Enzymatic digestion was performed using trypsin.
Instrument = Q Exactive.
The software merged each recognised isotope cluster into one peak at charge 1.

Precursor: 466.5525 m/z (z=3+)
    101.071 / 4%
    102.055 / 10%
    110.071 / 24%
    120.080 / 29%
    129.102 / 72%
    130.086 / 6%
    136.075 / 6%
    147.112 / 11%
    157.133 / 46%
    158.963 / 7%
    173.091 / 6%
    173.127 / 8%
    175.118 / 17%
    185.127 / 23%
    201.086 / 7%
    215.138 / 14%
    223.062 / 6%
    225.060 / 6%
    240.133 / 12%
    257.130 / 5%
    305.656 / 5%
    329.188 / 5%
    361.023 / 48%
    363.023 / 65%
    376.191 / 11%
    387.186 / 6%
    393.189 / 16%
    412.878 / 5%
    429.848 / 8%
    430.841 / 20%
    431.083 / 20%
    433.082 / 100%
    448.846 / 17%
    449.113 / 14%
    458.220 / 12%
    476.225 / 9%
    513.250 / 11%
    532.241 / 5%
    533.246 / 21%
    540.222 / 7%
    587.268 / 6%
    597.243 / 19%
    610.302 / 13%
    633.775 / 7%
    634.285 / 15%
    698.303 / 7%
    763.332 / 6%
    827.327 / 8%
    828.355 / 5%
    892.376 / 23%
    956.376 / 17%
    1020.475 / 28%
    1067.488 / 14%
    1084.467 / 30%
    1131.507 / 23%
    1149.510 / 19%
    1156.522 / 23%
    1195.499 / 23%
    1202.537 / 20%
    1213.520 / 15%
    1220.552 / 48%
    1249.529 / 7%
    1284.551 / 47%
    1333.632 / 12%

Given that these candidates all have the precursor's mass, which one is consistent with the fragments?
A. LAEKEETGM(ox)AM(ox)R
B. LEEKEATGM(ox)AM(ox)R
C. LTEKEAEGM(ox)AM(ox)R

A
Matched b and y ions: 11 for A, 6 for B and 6 for C.

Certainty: 99%
Ion assignments:
175.118: y1
393.189: y3
540.222: y4
597.243: y5
698.303: y6
827.327: y7
956.376: y8
1084.467: y9
1213.520: y10
1284.551: y11
185.127: b2
329.188: y3-CH4SO
476.225: y4-CH4SO
533.246: y5-CH4SO
763.332: y7-CH4SO
892.376: y8-CH4SO
1020.475: y9-CH4SO
1149.510: y10-CH4SO
1195.499: y10-H2O
1220.552: y11-CH4SO
633.775: y11-H2O++
157.133: a2
387.186: int EKE
458.220: int AEKE
102.055: Imm-E